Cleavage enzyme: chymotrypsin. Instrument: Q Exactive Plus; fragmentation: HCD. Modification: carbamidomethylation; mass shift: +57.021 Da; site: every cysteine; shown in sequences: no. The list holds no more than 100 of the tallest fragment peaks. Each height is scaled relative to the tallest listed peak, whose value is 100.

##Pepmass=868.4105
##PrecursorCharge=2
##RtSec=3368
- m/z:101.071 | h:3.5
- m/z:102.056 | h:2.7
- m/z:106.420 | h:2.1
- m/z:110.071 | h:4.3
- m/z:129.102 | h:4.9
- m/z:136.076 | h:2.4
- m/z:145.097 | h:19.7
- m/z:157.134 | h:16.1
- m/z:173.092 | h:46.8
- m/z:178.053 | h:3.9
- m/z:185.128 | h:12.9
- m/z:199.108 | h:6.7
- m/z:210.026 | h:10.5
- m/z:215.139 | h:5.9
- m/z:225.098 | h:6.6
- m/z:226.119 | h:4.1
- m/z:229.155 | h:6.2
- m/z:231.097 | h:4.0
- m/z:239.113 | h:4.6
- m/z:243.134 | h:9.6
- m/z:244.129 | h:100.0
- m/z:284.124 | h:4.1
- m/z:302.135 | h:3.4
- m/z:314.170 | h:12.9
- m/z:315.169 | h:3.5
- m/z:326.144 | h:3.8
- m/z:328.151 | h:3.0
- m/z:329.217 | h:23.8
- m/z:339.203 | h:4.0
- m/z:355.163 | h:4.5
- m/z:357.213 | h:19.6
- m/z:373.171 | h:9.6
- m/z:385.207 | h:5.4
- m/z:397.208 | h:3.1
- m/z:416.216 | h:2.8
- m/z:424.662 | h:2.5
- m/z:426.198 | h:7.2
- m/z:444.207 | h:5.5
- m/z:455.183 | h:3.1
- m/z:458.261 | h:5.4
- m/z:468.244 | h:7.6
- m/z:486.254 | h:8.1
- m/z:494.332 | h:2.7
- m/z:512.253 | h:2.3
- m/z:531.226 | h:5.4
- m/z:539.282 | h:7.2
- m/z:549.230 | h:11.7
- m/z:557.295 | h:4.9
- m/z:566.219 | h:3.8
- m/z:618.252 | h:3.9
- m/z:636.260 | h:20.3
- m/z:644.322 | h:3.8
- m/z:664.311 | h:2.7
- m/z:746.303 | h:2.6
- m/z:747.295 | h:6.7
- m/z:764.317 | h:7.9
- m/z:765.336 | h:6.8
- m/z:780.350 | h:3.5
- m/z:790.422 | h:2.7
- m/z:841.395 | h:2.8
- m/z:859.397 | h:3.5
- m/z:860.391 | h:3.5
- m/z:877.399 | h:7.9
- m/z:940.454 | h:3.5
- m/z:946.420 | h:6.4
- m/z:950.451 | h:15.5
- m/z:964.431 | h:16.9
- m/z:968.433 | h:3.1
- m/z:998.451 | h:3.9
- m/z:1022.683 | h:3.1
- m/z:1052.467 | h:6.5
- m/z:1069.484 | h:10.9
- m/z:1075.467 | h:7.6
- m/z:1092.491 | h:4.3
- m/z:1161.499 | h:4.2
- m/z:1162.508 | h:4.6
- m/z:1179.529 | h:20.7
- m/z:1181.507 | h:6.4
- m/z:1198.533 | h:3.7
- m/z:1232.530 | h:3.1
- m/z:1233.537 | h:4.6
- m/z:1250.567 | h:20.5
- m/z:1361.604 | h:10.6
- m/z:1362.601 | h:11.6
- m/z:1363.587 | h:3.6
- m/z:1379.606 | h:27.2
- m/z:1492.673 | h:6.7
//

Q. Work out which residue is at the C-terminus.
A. Residue: tyrosine (Y).

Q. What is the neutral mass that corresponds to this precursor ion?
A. M = (m/z − 1.00728) × 2 = 1734.806 Da.

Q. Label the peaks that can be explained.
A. 244.13 is b3, 173.09 is b2, 1379.61 is y12, 329.22 is a4, 1179.53 is y10, 1250.57 is y11, 636.26 is y5, 145.10 is a2, 357.21 is b4, 964.43 is y8, 157.13 is internal AI-CO, 185.13 is internal AI, 314.17 is internal AIE, 549.23 is y4, 1362.60 is y12-H2O isotope, 1361.60 is y12-H2O, 243.13 is internal IE, 486.25 is b5, 764.32 is y6, 877.40 is y7, 1075.47 is y9-NH3, 468.24 is b5-H2O, 539.28 is b6-H2O, 1492.67 is y13, 747.30 is y6-NH3, 225.10 is internal SH, 946.42 is y8-H2O, 215.14 is internal IE-CO, 531.23 is y4-H2O, 458.26 is a5, 385.21 is internal AAIE, 557.30 is b6, 1162.51 is y10-NH3, 239.11 is internal HT, 1233.54 is y11-NH3, 1092.49 is y9, 110.07 is immonium H, 1161.50 is y10-H2O, 226.12 is b3-H2O, 339.20 is b4-H2O, 231.10 is internal TE, 618.25 is y5-H2O, 644.32 is b7, 326.14 is internal SHT, 101.07 is immonium Q, 859.40 is precursor-H2O(2+), 841.40 is b9-H2O, 416.22 is internal SQSL, 102.06 is immonium E, 746.30 is y6-H2O, 136.08 is immonium Y

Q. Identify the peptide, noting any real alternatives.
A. TAAIEASQSLQSHTEY
Confidence in the match: 0.99

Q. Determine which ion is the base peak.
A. Ion b3 is the peak at m/z 244.129: the first 3 residues (TAA), charge 1+.

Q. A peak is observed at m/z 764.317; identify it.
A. Assignment for m/z 764.317: y6, i.e. the last 6 residues (QSHTEY), charge 1+.

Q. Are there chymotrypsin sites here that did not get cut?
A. Missed after L10; count 1.